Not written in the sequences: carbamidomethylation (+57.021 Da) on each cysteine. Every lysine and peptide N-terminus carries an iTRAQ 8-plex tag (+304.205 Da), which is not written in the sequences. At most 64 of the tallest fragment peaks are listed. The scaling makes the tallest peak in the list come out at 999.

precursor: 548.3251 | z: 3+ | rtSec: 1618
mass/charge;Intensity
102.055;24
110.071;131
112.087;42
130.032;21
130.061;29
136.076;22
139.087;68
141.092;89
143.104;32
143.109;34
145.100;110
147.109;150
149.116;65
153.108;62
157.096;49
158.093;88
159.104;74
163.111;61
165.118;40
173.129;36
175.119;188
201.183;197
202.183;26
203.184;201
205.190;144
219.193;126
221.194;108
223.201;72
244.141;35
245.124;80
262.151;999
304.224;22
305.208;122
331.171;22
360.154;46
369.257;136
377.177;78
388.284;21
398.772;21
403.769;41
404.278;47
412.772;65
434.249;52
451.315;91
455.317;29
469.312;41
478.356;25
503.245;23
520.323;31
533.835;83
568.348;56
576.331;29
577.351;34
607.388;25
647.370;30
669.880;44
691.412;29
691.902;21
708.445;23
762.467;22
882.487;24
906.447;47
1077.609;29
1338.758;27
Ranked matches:
1) KSLESIN(+0.98)SR 0.99
Chemical formula: C56[13C]14H123N19[15N]2O23
Calculated mass: 1641.9511 Da
Backbone bonds with an ion: 8 of 8
Peak annotations: imm E at 102.055; imm R-NH3 at 112.087; y1-NH3+ at 158.093; y1+ at 175.119; y2-H2O+ at 244.141; y2-NH3+ at 245.124; y2+ at 262.151; whole tag at 305.208; y3-NH3+ at 360.154; b1++ at 369.257; y3+ at 377.177; b2-H2O++ at 403.769; b2++ at 412.772; b3++ at 469.312; b4++ at 533.835; b5-H2O++ at 568.348; b5++ at 577.351; b7++ at 691.412; y8+ at 906.447

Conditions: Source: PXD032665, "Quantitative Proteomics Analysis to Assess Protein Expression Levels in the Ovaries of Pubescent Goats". The sample was sourced from Capra hircus. Experimental condition: strain: Anhui white goat; material: ovary; itraq mix: prepubertal and pubertal ovaries. Digest: trypsin. Instrument for these spectra: Q Exactive HF.